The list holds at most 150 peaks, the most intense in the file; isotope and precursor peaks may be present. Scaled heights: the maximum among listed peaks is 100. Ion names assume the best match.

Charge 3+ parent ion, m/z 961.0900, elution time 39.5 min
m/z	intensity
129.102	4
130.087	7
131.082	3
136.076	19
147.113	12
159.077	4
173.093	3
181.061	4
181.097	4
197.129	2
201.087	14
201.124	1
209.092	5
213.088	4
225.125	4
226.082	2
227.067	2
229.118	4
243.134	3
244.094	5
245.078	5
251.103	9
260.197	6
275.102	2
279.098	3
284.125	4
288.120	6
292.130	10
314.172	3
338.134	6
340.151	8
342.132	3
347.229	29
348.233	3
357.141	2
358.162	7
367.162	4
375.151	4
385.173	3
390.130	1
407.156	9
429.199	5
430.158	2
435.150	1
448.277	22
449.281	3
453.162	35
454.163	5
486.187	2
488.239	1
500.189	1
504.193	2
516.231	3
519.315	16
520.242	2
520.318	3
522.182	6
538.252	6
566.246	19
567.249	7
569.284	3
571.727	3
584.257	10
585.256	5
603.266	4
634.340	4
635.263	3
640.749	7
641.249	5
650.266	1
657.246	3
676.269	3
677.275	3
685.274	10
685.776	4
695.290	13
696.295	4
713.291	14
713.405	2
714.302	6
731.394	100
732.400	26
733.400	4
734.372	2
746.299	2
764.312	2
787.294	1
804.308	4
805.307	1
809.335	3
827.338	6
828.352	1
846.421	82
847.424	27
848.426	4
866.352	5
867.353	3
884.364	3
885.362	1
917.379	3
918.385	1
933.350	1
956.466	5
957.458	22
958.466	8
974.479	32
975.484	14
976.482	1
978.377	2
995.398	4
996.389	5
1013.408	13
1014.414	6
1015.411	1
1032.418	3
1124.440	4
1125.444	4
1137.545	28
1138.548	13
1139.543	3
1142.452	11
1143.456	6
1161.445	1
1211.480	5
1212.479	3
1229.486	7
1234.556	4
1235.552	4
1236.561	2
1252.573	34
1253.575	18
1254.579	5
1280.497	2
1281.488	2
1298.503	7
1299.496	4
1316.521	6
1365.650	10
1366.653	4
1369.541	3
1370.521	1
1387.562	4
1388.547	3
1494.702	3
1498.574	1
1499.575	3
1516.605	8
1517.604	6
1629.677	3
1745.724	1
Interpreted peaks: 129.10 [y1-H2O]; 130.09 [y1-NH3]; 131.08 [int SA-CO]; 136.08 [immonium Y]; 147.11 [y1]; 159.08 [int SA]; 173.09 [int AT]; 201.09 [int AE]; 201.12 [int SL]; 209.09 [b2-H2O]; 213.09 [int DP]; 225.13 [int LE-H2O]; 226.08 [int EN-H2O]; 227.07 [int ED-H2O]; 229.12 [int DL]; 243.13 [int LE]; 244.09 [int EN]; 245.08 [int ED]; 251.10 [int DY-CO]; 260.20 [y2]; 279.10 [int DY]; 284.13 [int PDA]; 288.12 [int SAE]; 292.13 [int YQ]; 314.17 [int AEL]; 338.13 [b3-H2O]; 340.15 [int EDL-H2O]; 342.13 [int PED]; 347.23 [y3]; 348.23 [y3 iso1]; 358.16 [int EDL]; 375.15 [int ESSA]; 385.17 [int PDAT]; 407.16 [int DYQ]; 429.20 [int AELD]; 430.16 [int ENGE]; 448.28 [y4]; 449.28 [y4 iso1]; 453.16 [b4-H2O]; 454.16 [b4-H2O iso1]; 519.32 [y5]; 520.24 [int LDYQ]; 520.32 [y5 iso1]; 522.18 [int DYQD]; 566.25 [b5-H2O]; 567.25 [b5-H2O iso1]; 584.26 [b5]; 585.26 [b5 iso1]; 634.34 [y6]; 695.29 [b6-H2O]; 696.30 [b6-H2O iso1]; 731.39 [y7]; 732.40 [y7 iso1]; 733.40 [y7 iso2]; 809.34 [b7-H2O]; 827.34 [b7]; 846.42 [y8]; 847.42 [y8 iso1]; 848.43 [y8 iso2]; 866.35 [b8-H2O]; 867.35 [b8-H2O iso1]; 884.36 [b8]; 885.36 [b8 iso1]; 956.47 [y9-H2O]; 957.46 [y9-NH3]; 958.47 [y9-NH3 iso1]; 974.48 [y9]; 975.48 [y9 iso1]; 976.48 [y9 iso2]; 995.40 [b9-H2O]; 996.39 [b9-NH3]; 1013.41 [b9]; 1014.41 [b9 iso1]; 1015.41 [b9 iso2]; 1124.44 [b10-H2O]; 1125.44 [b10-H2O iso1]; 1137.55 [y10]; 1138.55 [y10 iso1]; 1139.54 [y10 iso2]; 1142.45 [b10]; 1143.46 [b10 iso1]; 1211.48 [b11-H2O]; 1212.48 [b11-H2O iso1]; 1229.49 [b11]; 1234.56 [y11-H2O]; 1235.55 [y11-NH3]; 1236.56 [y11-NH3 iso1]; 1252.57 [y11]; 1253.58 [y11 iso1]; 1254.58 [y11 iso2]; 1298.50 [b12-H2O]; 1299.50 [b12-H2O iso1]; 1316.52 [b12]; 1365.65 [y12]; 1366.65 [y12 iso1]; 1369.54 [b13-H2O]; 1370.52 [b13-NH3]; 1387.56 [b13]; 1494.70 [y13]; 1498.57 [b14-H2O]; 1499.58 [b14-NH3]; 1516.61 [b14]; 1517.60 [b14 iso1]; 1629.68 [b15]
Likeliest peptide: EPEDLENGEESSAELDYQDPDATSLK
How sure: 99%
Calculated mass: 2880.2309 Da
Precursor mass error: +6.0 ppm
Explained intensity: 88%

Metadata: Sample from Homo sapiens. Fragmentation used: HCD.